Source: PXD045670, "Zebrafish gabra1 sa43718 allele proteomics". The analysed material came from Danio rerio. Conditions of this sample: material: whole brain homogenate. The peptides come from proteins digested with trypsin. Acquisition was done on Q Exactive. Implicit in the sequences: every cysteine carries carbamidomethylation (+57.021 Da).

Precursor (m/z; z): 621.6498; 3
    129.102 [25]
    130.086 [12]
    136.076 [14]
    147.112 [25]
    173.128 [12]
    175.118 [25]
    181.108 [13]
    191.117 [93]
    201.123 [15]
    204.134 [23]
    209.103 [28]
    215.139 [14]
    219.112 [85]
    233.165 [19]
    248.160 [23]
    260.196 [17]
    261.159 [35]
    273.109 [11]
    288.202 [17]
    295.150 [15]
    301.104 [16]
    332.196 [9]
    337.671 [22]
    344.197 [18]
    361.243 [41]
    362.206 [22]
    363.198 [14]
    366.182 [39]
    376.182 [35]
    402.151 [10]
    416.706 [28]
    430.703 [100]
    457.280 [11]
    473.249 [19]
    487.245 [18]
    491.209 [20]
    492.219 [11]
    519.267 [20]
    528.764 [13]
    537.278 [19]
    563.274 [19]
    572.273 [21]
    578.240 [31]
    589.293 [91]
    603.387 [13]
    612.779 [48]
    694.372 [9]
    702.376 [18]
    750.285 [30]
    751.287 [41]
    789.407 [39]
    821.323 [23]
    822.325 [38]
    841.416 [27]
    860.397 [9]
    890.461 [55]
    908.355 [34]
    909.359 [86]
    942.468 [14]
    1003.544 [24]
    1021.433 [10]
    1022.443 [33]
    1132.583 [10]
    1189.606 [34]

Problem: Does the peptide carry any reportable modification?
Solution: The answer is no.

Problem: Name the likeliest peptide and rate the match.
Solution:
  HANLTHGEITSLPESTR 0.99

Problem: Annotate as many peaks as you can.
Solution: 175.12 y1, 181.11 a2, 209.10 b2, 295.15 y5++, 337.67 b6++, 363.20 y3, 366.18 b7++, 430.70 b8++, 487.25 b9++, 519.27 b5-H2O, 528.76 b10-H2O++, 537.28 b5, 589.29 y5, 702.38 y6, 789.41 y7, 860.40 b8, 890.46 y8, 1003.54 y9, 1132.58 y10, 1189.61 y11
Probably co-isolated: AFLSAGDSDGDGK (2+), giving 147.11 y1, 204.13 y2, 219.11 b2, 332.20 b3, 376.18 y4, 491.21 y5, 578.24 y6, 750.29 y8, 821.32 y9, 908.36 y10